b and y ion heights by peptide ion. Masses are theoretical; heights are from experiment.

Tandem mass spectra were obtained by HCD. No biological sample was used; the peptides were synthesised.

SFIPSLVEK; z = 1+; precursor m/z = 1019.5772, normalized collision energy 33
ion at 147.113, 0.040 = y1; ion at 235.108, 0.200 = b2; ion at 276.155, 0.090 = y2
ion at 348.192, 0.110 = b3; ion at 375.224, 0.160 = y3; ion at 445.245, 0.020 = b4
ion at 488.308, 0.100 = y4; ion at 532.277, 0.050 = b5; ion at 575.340, 0.040 = y5
ion at 645.361, 0.070 = b6; ion at 672.393, 1.000 = y6; ion at 744.429, 0.040 = b7
ion at 785.477, 0.080 = y7; ion at 873.472, 0.010 = b8

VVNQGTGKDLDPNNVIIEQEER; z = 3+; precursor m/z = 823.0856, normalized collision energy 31
ion at 175.119, 0.110 = y1; ion at 199.144, 0.110 = b2; ion at 304.162, 0.070 = y2
ion at 313.187, 0.100 = b3; ion at 433.204, 0.040 = y3; ion at 441.246, 0.030 = b4
ion at 498.267, 0.030 = b5; ion at 561.263, 0.160 = y4; ion at 669.836, 0.060 = b13++
ion at 670.844, 0.030 = y11++; ion at 690.305, 0.360 = y5; ion at 726.857, 0.120 = b14++
ion at 776.392, 0.070 = b15++; ion at 803.389, 0.670 = y6; ion at 899.458, 0.070 = b9
ion at 916.473, 1.000 = y7; ion at 985.495, 0.030 = y17++; ion at 1014.006, 0.040 = y18++
ion at 1015.542, 0.160 = y8; ion at 1127.569, 0.310 = b11; ion at 1129.585, 0.140 = y9
ion at 1135.056, 0.040 = y20++; ion at 1243.628, 0.070 = y10; ion at 1340.680, 0.190 = y11

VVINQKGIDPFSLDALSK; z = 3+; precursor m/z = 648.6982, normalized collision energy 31
ion at 147.113, 0.060 = y1; ion at 199.144, 1.000 = b2; ion at 234.145, 0.250 = y2
ion at 312.228, 0.070 = b3; ion at 347.229, 0.090 = y3; ion at 418.266, 0.190 = y4
ion at 426.271, 0.020 = b4; ion at 440.742, 0.010 = y8++; ion at 484.282, 0.080 = b9++
ion at 489.269, 0.400 = y9++; ion at 532.809, 0.020 = b10++; ion at 533.293, 0.160 = y5
ion at 546.782, 0.040 = y10++; ion at 554.330, 0.030 = b5; ion at 646.377, 0.120 = y6
ion at 682.425, 0.010 = b6; ion at 695.882, 0.090 = y13++; ion at 733.409, 0.420 = y7
ion at 739.446, 0.050 = b7; ion at 759.912, 0.050 = y14++; ion at 799.433, 0.010 = b15++
ion at 816.933, 0.220 = y15++; ion at 852.530, 0.050 = b8; ion at 873.475, 0.520 = y16++
ion at 880.477, 0.130 = y8; ion at 923.009, 0.080 = y17++; ion at 967.557, 0.120 = b9
ion at 977.530, 0.370 = y9; ion at 1092.557, 0.120 = y10; ion at 1205.641, 0.020 = y11
ion at 1262.663, 0.150 = y12; ion at 1390.758, 0.030 = y13

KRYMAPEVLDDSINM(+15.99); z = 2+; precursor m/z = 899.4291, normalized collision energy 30
ion at 166.053, 0.840 = y1; ion at 280.096, 1.000 = y2; ion at 285.203, 0.050 = b2
ion at 393.180, 0.130 = y3; ion at 480.212, 0.060 = y4; ion at 488.258, 0.070 = b8++
ion at 544.800, 0.060 = b9++; ion at 579.307, 0.080 = b4; ion at 595.239, 0.030 = y5
ion at 602.313, 0.080 = b10++; ion at 650.344, 0.360 = b5; ion at 659.827, 0.170 = b11++
ion at 703.343, 0.290 = b12++; ion at 759.885, 0.100 = b13++; ion at 816.906, 0.220 = b14++
ion at 823.350, 0.050 = y7; ion at 876.440, 0.150 = b7; ion at 922.419, 0.170 = y8
ion at 975.508, 0.260 = b8; ion at 1088.592, 0.170 = b9; ion at 1148.514, 0.060 = y10
ion at 1203.619, 0.190 = b10; ion at 1318.646, 0.200 = b11; ion at 1405.678, 0.070 = b12
ion at 1518.762, 0.070 = b13

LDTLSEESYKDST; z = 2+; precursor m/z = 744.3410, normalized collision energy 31
ion at 120.066, 0.169 = y1; ion at 207.098, 0.113 = y2; ion at 229.118, 0.747 = b2
ion at 330.166, 1.000 = b3; ion at 443.250, 0.085 = b4; ion at 450.219, 0.521 = y4
ion at 530.282, 0.056 = b5; ion at 613.283, 0.253 = y5; ion at 659.325, 0.042 = b6
ion at 700.315, 0.352 = y6; ion at 829.357, 0.310 = y7; ion at 958.400, 0.282 = y8
ion at 1045.432, 0.958 = y9; ion at 1158.516, 0.197 = y10; ion at 1259.564, 0.141 = y11
ion at 1281.584, 0.070 = b11; ion at 1374.591, 0.099 = y12

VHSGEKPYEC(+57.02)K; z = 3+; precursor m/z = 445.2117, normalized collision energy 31
ion at 147.113, 0.310 = y1; ion at 237.135, 0.930 = b2; ion at 307.143, 0.610 = y2
ion at 348.655, 0.590 = y5++; ion at 412.702, 0.130 = y6++; ion at 436.186, 0.160 = y3
ion at 505.734, 0.180 = y8++; ion at 510.231, 0.210 = b5; ion at 549.250, 0.660 = y9++
ion at 599.249, 0.340 = y4; ion at 696.302, 1.000 = y5

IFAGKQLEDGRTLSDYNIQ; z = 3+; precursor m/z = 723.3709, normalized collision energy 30
ion at 147.076, 1.000 = y1; ion at 260.160, 0.260 = y2; ion at 261.160, 0.230 = b2
ion at 332.197, 0.080 = b3; ion at 389.218, 0.030 = b4; ion at 517.313, 0.040 = b5
ion at 608.328, 0.010 = b11++; ion at 645.372, 0.080 = b6; ion at 658.852, 0.010 = b12++
ion at 715.394, 0.050 = b13++; ion at 758.456, 0.030 = b7; ion at 758.910, 0.030 = b14++
ion at 816.423, 0.380 = b15++; ion at 826.400, 0.010 = y14++; ion at 887.499, 0.030 = b8
ion at 890.447, 0.020 = y15++; ion at 897.955, 0.170 = b16++; ion at 954.976, 0.690 = b17++
ion at 1002.525, 0.050 = b9; ion at 1011.518, 0.090 = b18++

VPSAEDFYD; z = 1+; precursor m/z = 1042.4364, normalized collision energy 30
ion at 197.128, 0.340 = b2; ion at 284.160, 0.300 = b3; ion at 297.108, 0.220 = y2
ion at 355.198, 0.330 = b4; ion at 484.240, 0.380 = b5; ion at 599.267, 1.000 = b6
ion at 746.336, 0.290 = b7; ion at 909.399, 0.130 = b8; ion at 943.368, 0.340 = y8

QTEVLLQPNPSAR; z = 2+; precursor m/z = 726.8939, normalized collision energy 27
ion at 175.119, 0.020 = y1; ion at 230.114, 0.100 = b2; ion at 359.156, 0.110 = b3
ion at 430.241, 0.090 = y4; ion at 458.225, 0.140 = b4; ion at 544.284, 0.020 = y5
ion at 571.309, 0.110 = b5; ion at 641.337, 1.000 = y6; ion at 684.393, 0.070 = b6
ion at 769.395, 0.460 = y7; ion at 812.451, 0.050 = b7; ion at 882.479, 0.430 = y8
ion at 995.563, 0.300 = y9; ion at 1094.632, 0.110 = y10; ion at 1223.674, 0.100 = y11

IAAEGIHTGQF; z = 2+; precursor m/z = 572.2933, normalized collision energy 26
ion at 166.086, 0.150 = y1; ion at 185.128, 0.640 = b2; ion at 256.166, 0.160 = b3
ion at 294.145, 0.020 = y2; ion at 385.208, 0.060 = b4; ion at 442.230, 0.020 = b5
ion at 452.214, 0.030 = y4; ion at 480.233, 0.110 = y9++; ion at 489.754, 0.090 = b10++
ion at 515.751, 0.050 = y10++; ion at 555.314, 0.020 = b6; ion at 589.273, 0.130 = y5
ion at 692.373, 0.040 = b7; ion at 702.357, 0.050 = y6; ion at 759.378, 0.320 = y7
ion at 850.442, 0.030 = b9; ion at 888.421, 0.240 = y8; ion at 959.458, 1.000 = y9
ion at 978.500, 0.100 = b10; ion at 1030.495, 0.430 = y10

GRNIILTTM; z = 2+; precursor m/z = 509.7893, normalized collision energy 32
ion at 150.058, 0.970 = y1; ion at 214.130, 0.070 = b2; ion at 251.106, 1.000 = y2
ion at 328.173, 0.090 = b3; ion at 352.154, 0.070 = y3; ion at 441.257, 0.400 = b4
ion at 481.279, 0.110 = y8++; ion at 554.341, 0.960 = b5; ion at 667.425, 0.960 = b6
ion at 768.473, 0.580 = b7; ion at 869.520, 0.190 = b8

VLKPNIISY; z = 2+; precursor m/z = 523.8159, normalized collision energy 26
ion at 182.081, 0.430 = y1; ion at 213.160, 0.130 = b2; ion at 269.113, 1.000 = y2
ion at 333.221, 0.070 = b6++; ion at 341.255, 0.030 = b3; ion at 382.197, 0.050 = y3
ion at 389.763, 0.050 = b7++; ion at 433.279, 0.100 = b8++; ion at 552.350, 0.030 = b5
ion at 665.434, 0.600 = b6; ion at 706.377, 0.110 = y6; ion at 778.519, 0.750 = b7
ion at 834.472, 0.390 = y7; ion at 865.551, 0.250 = b8; ion at 947.556, 0.100 = y8

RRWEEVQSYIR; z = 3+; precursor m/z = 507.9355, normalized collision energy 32
ion at 157.108, 0.140 = b2++; ion at 175.119, 1.000 = y1; ion at 226.137, 0.020 = y3++
ion at 250.148, 0.040 = b3++; ion at 269.653, 0.020 = y4++; ion at 288.203, 0.160 = y2
ion at 313.210, 0.070 = b2; ion at 314.669, 0.390 = b4++; ion at 333.682, 0.020 = y5++
ion at 379.191, 0.600 = b5++; ion at 383.216, 0.020 = y6++; ion at 428.725, 0.160 = b6++
ion at 451.266, 0.200 = y3; ion at 492.754, 0.350 = b7++; ion at 499.289, 0.010 = b3
ion at 536.270, 0.650 = b8++; ion at 538.298, 0.750 = y4; ion at 617.802, 0.560 = b9++
ion at 628.331, 0.010 = b4; ion at 666.357, 0.510 = y5; ion at 674.344, 0.180 = b10++
ion at 683.349, 0.130 = y10++; ion at 765.425, 0.210 = y6; ion at 856.442, 0.010 = b6
ion at 894.468, 0.120 = y7; ion at 1023.511, 0.040 = y8; ion at 1209.590, 0.050 = y9
ion at 1234.596, 0.020 = b9

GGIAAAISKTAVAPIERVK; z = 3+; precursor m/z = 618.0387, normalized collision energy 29
ion at 147.113, 0.020 = y1; ion at 228.134, 0.330 = b3; ion at 299.171, 0.210 = b4
ion at 370.208, 0.150 = b5; ion at 371.235, 0.730 = y6++; ion at 385.232, 0.020 = b9++
ion at 402.282, 0.040 = y3; ion at 406.753, 0.270 = y7++; ion at 435.756, 0.030 = b10++
ion at 441.246, 0.160 = b6; ion at 456.287, 0.040 = y8++; ion at 471.274, 0.090 = b11++
ion at 520.809, 0.060 = b12++; ion at 531.325, 0.080 = y4; ion at 542.330, 0.220 = y10++
ion at 554.330, 0.090 = b7; ion at 556.327, 0.020 = b13++; ion at 606.377, 0.070 = y11++
ion at 641.362, 0.030 = b8; ion at 644.409, 0.100 = y5; ion at 649.893, 0.210 = y12++
ion at 706.435, 0.320 = y13++; ion at 741.462, 1.000 = y6; ion at 741.954, 0.560 = y14++
ion at 769.457, 0.030 = b9; ion at 777.472, 0.740 = y15++; ion at 812.499, 0.310 = y7
ion at 812.991, 0.640 = y16++; ion at 853.502, 0.010 = b18++; ion at 869.533, 0.010 = y17++
ion at 870.504, 0.040 = b10; ion at 911.567, 0.110 = y8; ion at 941.541, 0.170 = b11
ion at 982.604, 0.060 = y9; ion at 1040.610, 0.090 = b12; ion at 1083.652, 0.070 = y10
ion at 1111.647, 0.070 = b13; ion at 1298.779, 0.010 = y12